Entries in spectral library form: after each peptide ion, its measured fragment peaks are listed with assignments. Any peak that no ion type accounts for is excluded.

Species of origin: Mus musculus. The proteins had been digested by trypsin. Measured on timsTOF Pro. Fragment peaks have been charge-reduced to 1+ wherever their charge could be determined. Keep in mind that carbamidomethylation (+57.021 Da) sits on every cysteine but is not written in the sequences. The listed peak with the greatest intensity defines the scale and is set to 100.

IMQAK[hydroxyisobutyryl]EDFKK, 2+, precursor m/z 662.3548
373.19:1.1% <b3>;
666.35:4.6% <y5>;
787.40:1.0% <b6>;
880.48:2.1% <y6>;
951.52:6.3% <y7>;
1061.56:3.4% <y8-H2O>;
1079.57:12.2% <y8>;
1210.62:7.7% <y9>;
1323.70:100.0% <p>
Confidence in the match: 0.90

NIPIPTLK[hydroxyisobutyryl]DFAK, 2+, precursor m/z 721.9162
438.27:2.9% <b4>;
480.24:1.2% <y4>;
694.38:1.6% <y5>;
807.46:1.3% <y6>;
908.51:2.8% <y7>;
1005.56:62.9% <y8>;
1118.65:1.6% <y9>;
1215.70:100.0% <y10>;
1328.78:2.4% <y11>
Confidence in the match: 0.90